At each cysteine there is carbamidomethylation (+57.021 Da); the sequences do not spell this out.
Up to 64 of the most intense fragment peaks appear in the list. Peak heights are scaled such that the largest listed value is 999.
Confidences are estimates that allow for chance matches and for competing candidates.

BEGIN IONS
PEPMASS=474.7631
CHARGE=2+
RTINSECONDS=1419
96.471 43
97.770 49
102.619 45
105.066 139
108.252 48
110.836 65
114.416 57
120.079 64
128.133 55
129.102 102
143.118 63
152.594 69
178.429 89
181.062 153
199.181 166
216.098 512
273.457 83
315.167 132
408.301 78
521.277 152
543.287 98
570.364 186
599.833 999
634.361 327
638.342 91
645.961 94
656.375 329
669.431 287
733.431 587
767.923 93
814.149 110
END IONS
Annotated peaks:
| m/z | ion |
|---|---|
| 733.431 | y6 |
| 216.098 | b2 |
| 634.361 | y5 |
| 669.431 | y6-64 |
| 570.364 | y5-64 |
| 521.277 | y4 |
| 315.167 | b3 |
| 129.102 | y1-18 |
Top hit: SQVLNLM[Oxidation]K [probable, 90%]
Calculated monoisotopic mass: 947.5110 Da
Explained intensity: 43%
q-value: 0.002
Source protein: Glutathione import ATP-binding protein GsiA (gsiA2, A0A0D8FYC1)
Location: 534-541
Organism: Ferrimicrobium acidiphilum
Observed mass: 947.512 Da
Order not shown by the fragments: S1-Q2, N5-K8

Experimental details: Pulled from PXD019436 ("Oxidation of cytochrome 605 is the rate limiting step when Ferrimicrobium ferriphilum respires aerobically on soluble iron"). This one is from Ferrimicrobium acidiphilum DSM 19497. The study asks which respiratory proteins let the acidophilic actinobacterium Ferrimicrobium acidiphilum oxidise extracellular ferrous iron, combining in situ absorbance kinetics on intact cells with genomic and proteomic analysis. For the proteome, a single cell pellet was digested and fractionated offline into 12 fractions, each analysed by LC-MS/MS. Conditions of this sample: strain: DSM 19497; material: cells. The protease here was trypsin. Instrument: Orbitrap Fusion; fragmentation: HCD.